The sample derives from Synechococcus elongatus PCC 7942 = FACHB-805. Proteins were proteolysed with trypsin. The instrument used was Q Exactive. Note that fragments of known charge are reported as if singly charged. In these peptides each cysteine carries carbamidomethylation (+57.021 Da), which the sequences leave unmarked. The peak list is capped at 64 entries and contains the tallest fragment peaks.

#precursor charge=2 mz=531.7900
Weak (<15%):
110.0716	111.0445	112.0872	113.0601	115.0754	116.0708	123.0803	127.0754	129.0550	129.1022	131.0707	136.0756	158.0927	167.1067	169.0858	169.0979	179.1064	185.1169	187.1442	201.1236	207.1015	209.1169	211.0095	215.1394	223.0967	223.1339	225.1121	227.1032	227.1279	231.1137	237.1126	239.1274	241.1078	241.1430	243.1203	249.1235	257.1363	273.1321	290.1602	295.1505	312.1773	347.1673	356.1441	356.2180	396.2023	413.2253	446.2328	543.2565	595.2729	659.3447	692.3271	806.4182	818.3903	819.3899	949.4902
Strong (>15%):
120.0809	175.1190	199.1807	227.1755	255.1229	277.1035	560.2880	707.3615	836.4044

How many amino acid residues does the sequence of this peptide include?
Length: 8 residues.

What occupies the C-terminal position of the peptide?
Residue: arginine (R).

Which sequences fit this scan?
1. LIEFFTHR (0.99)

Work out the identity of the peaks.
immonium H	110.0716
immonium R-NH3	112.0872
immonium F	120.0809
y1-NH3	158.0927
y1	175.1190
a2	199.1807
b2	227.1755
internal FT-H2O	231.1137
internal FT	249.1235
y2-NH3	295.1505
y2	312.1773
b3	356.2180
y3-NH3	396.2023
y3	413.2253
y4	560.2880
y5	707.3615
y6-H2O	818.3903
y6	836.4044
y7	949.4902